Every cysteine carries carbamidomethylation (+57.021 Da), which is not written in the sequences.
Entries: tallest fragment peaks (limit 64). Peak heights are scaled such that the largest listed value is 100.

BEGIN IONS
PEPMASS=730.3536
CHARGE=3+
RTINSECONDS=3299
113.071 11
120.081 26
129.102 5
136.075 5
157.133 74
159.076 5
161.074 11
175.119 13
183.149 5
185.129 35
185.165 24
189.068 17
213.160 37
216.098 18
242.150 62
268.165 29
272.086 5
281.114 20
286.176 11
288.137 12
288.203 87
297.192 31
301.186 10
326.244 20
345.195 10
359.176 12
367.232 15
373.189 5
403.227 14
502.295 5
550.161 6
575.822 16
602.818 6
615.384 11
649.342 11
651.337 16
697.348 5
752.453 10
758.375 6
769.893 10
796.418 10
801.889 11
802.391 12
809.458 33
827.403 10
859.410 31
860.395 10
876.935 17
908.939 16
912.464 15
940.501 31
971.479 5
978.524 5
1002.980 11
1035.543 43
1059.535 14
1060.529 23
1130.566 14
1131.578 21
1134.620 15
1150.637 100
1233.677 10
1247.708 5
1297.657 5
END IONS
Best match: AIGMVDSSMM[+15.9949]PIMGHLVDLR 95%
Modifications: oxidation on M10; Molecular formula: C92H157N25O28S4; Calculated monoisotopic mass: 2188.0513 Da; Precursor error: -5.6 ppm; Bond coverage: 16 of 19; Neutral mass: 2188.039 Da; Residues whose order the peaks leave open: A1-I2, S8-M9, P11-I12
Fragment matches:
a2 157.133
internal-GM-CO 161.074
y1 175.119
b2 185.129
internal-LV-CO 185.165
internal-GM 189.068
internal-LV 213.160
b3 242.150
internal-GMV 288.137
y2 288.203
a4 345.195
b4 373.189
y3 403.227
y4 502.295
y10(2+) 575.822
y5 615.384
y11(2+) 649.342
y6 752.453
y13(2+) 758.375
y14-CH4SO(2+) 769.893
y14(2+) 801.889
y14(2+)+i 802.391
y7 809.458
y15-CH4SO(2+) 827.403
y15(2+) 859.410
y16-CH4SO(2+) 876.935
y16(2+) 908.939
y8 940.501
y18(2+) 1002.980
y10 1150.637
y11-CH4SO 1233.677
y11 1297.657

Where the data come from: Taxon: Homo sapiens. Spectra were acquired by HCD fragmentation.